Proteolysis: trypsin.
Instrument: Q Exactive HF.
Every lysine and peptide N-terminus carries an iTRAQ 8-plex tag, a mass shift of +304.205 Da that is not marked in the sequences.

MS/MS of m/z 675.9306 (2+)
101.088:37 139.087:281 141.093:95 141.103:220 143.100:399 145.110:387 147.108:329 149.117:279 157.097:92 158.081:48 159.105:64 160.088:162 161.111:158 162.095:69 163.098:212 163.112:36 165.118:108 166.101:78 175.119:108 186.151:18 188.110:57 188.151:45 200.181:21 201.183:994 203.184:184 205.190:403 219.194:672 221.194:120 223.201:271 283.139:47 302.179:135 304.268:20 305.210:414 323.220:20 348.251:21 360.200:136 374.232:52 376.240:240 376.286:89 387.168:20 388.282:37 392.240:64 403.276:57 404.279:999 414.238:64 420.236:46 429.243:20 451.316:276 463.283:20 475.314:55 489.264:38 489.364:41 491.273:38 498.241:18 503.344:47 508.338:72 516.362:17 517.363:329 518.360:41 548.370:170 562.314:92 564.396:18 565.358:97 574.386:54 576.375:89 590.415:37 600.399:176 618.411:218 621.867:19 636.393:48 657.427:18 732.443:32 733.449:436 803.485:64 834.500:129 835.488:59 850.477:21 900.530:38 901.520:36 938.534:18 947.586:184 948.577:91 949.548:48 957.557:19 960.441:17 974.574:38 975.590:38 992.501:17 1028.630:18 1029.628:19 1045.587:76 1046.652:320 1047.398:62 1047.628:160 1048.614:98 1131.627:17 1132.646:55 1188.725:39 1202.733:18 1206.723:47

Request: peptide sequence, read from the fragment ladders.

The precursor is at m/z 675.9306, its charge is 2+, and its neutral mass is 1349.847 Da.

For the y series, read from the C-terminus and start from water plus a proton (19.018):
y1 451.316: +432.298 = K(+304.21)
y2 565.358: +114.042 = N
y3 636.393: +71.035 = A
y4 733.449: +97.056 = P
y5 834.500: +101.051 = T
y6 947.586: +113.086 = L/I
Taking the last y ion from MH+ leaves 403.27 = V with the terminal +304.21

b ladder (N-terminus first), start = proton (1.007):
b1 404.279: +403.272 = V with the terminal +304.21
b2 517.363: +113.084 = L/I
b3 618.411: +101.048 = T
b 900.530: +282.119 = a gap, left open
From the final b ion to the full peptide (MH+, water subtracted): 432.31 = K(+304.21)

With a calculated mass of 1349.849 Da, VLTPANK is the matched peptide. The mass differences alone cannot distinguish L from I.

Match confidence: 99%
Fragment assignments:
404.279: b1
733.449: y4
305.210: intact tag
517.363: b2
451.316: y1
618.411: b3
947.586: y6
600.399: b3-H2O
834.500: y5
565.358: y2
376.286: a1
636.393: y3
283.139: int PAN
489.364: a2
900.530: b6
590.415: a3